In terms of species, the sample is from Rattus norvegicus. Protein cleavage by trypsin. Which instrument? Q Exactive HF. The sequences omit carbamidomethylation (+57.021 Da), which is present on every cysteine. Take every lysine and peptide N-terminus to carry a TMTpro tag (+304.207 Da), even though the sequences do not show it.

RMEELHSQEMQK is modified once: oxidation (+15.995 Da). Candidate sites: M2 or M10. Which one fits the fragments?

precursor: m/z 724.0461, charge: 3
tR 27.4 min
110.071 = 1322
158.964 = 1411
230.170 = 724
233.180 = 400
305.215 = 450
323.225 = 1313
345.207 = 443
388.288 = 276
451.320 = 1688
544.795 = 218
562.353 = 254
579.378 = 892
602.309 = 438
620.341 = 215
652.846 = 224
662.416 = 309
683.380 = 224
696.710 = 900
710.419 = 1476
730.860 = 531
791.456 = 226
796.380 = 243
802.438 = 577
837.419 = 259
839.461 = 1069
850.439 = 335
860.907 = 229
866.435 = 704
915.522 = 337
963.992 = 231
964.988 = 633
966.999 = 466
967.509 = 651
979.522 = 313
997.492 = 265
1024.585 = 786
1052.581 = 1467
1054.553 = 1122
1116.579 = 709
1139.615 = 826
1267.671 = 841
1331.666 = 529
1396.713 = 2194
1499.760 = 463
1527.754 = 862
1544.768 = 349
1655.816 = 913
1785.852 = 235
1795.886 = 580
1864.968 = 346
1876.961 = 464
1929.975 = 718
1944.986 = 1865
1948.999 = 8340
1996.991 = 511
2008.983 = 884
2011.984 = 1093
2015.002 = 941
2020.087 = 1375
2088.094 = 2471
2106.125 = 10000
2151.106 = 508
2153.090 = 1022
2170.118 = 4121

site: M2 | peptide: RM(+15.99)EELHSQEMQK. Checked against y(3) at 710.419, y(4) at 839.461 and y(6) at 1054.553: M2 fits, no fit for M10.

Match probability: 99%
Peak annotations: 451.320 = y(1), 579.378 = y(2), 710.419 = y(3), 839.461 = y(4), 1054.553 = y(6), 652.846 = y(8)^2+, 866.435 = b(4), 979.522 = b(5), 1116.579 = b(6), 602.309 = b(7)^2+, 1331.666 = b(8), 730.860 = b(9)^2+, 796.380 = b(10)^2+, 562.353 = y(2)-17, 1544.768 = y(10)-18, 802.438 = b(4)-64, 915.522 = b(5)-64, 1052.581 = b(6)-64, 1139.615 = b(7)-64, 1267.671 = b(8)-64, 1396.713 = b(9)-64, 1527.754 = b(10)-64, 1655.816 = b(11)-64, 2170.118 = prec, 110.071 = imm H, 305.215 = whole tag